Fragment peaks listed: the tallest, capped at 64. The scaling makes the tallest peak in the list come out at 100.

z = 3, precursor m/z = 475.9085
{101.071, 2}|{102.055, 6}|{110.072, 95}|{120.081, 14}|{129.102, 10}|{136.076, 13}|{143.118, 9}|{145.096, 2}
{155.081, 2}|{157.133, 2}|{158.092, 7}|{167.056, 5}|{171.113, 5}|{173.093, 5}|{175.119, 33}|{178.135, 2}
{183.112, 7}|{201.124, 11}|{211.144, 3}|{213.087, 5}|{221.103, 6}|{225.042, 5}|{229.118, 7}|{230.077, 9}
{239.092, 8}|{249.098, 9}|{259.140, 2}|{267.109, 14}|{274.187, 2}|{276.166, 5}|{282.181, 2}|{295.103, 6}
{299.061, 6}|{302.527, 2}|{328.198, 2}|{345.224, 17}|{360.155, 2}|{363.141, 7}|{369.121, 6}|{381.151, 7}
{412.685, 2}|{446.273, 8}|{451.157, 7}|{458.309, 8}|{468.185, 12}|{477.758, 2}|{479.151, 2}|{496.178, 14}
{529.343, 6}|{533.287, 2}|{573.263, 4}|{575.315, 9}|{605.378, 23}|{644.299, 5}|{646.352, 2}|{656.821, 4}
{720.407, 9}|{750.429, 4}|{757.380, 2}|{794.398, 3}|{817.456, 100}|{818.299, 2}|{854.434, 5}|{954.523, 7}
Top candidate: IDNEHPDFIAVR, confident, 99%
Share of listed intensity explained: 71%
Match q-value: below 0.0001
Observed mass: 1424.704 Da
Matched peaks: 817.456 (y7) | 110.072 (Imm-H) | 175.119 (y1) | 605.378 (y5) | 345.224 (y3) | 496.178 (DNEH internal) | 120.081 (Imm-F) | 267.109 (EH internal) | 201.124 (a2) | 720.407 (y6) | 230.077 (DN internal) | 143.118 (AV-CO internal) | 249.098 (EH-H2O internal) | 458.309 (y4) | 954.523 (y8) | 363.141 (NEH-H2O internal) | 381.151 (NEH internal) | 229.118 (b2) | 158.092 (y1-NH3) | 102.055 (Imm-E) | 213.087 (PD internal) | 171.113 (AV internal) | 656.821 (y11 2+) | 360.155 (PDF internal) | 328.198 (y3-NH3) | 274.187 (y2) | 477.758 (y8 2+)

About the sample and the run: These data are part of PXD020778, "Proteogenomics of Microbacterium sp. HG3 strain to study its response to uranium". The sample material stems from Microbacterium sp. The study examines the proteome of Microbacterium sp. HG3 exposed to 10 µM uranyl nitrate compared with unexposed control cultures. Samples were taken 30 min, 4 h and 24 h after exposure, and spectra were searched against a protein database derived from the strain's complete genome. Sample conditions: strain: HG3. Proteins were digested with trypsin. Acquired on Q Exactive HF.